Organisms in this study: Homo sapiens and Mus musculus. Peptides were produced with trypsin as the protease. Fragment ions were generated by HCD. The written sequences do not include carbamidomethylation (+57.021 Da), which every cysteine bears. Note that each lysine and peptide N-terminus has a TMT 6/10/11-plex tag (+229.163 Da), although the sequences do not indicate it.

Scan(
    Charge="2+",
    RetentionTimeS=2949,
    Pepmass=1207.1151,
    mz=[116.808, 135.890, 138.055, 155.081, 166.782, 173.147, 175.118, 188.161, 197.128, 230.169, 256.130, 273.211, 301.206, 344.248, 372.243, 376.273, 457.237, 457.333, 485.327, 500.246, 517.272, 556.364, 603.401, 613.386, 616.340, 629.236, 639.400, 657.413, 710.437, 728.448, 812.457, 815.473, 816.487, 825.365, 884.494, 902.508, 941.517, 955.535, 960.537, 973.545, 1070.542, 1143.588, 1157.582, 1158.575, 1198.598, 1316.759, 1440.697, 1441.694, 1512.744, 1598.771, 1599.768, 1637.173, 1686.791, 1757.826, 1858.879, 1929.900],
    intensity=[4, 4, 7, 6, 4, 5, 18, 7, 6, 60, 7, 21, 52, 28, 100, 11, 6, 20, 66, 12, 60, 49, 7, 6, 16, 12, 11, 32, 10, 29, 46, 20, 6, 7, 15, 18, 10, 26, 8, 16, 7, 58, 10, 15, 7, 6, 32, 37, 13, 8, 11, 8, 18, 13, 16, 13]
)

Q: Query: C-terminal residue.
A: That is arginine (R).

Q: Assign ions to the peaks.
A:
* 155.081 = internal PG
* 175.118 = y1
* 197.128 = internal PV
* 230.169 = cleaved tag
* 256.130 = internal SAP
* 273.211 = a1
* 301.206 = b1
* 344.248 = a2
* 372.243 = b2
* 457.333 = a3
* 485.327 = b3
* 500.246 = y5-NH3
* 517.272 = y5
* 556.364 = b4
* 616.340 = y6
* 629.236 = internal PGESEE
* 639.400 = b5-H2O
* 657.413 = b5
* 710.437 = b6-H2O
* 728.448 = b6
* 812.457 = y8
* 815.473 = b7
* 884.494 = b8-H2O
* 902.508 = b8
* 941.517 = y9
* 955.535 = b9-H2O
* 973.545 = b9
* 1070.542 = y10
* 1157.582 = y11
* 1198.598 = prec-NH3(2+)
* 1440.697 = y14
* 1441.694 = y14 iso1
* 1598.771 = y16
* 1599.768 = y16 iso1

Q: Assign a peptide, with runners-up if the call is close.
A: AAIATASSAPGESEEPVVPSASR
Reliability: 90%
Next best: none

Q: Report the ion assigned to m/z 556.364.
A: For m/z 556.364, the assignment is b4: the first 4 residues (AAIA), charge 1+.